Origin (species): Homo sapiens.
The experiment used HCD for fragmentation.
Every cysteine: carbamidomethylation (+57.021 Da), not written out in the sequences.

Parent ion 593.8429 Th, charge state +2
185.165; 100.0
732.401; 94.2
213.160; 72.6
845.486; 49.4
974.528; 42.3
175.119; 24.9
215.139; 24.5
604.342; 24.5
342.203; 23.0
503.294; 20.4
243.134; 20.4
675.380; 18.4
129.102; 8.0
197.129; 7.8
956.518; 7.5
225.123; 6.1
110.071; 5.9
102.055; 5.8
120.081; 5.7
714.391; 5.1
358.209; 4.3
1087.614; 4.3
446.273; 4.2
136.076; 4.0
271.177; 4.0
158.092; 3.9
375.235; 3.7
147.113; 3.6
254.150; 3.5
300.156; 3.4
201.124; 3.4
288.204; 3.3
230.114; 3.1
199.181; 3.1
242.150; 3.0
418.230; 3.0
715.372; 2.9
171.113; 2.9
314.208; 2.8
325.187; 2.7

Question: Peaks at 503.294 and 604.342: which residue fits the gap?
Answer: The gap amounts to 101.048; the matching residue is threonine (T) at residue mass 101.048.

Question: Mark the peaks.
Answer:
ion	m/z
imm(E)	102.055
y1-NH3	158.092
int(LG)	171.113
y1	175.119
a2	185.165
int(SL)	201.124
b2	213.160
int(LE-CO)	215.139
int(LE-H2O)	225.123
int(GAT)	230.114
int(LGA)	242.150
int(LE)	243.134
y2-NH3	271.177
y2	288.204
int(ELG)	300.156
a3	314.208
b3	342.203
y3-NH3	358.209
y3	375.235
y4	446.273
y5	503.294
y6	604.342
y7	675.380
y8-H2O	714.391
y8-NH3	715.372
y8	732.401
y9	845.486
y10-H2O	956.518
y10	974.528
y11	1087.614

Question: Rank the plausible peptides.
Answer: VLELGATGASLR [confident]

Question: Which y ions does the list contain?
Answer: y1, y2, y3, y4, y5, y6, y7, y8, y9, y10 and y11.

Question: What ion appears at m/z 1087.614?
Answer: m/z: 1087.614 | Ion: y11 | Description: the last 11 residues (LELGATGASLR), charge 1+

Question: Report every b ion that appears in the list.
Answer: b2 and b3.

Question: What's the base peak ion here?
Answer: That peak, m/z 185.165, is a2: the first 2 residues (VL), charge 1+, minus CO.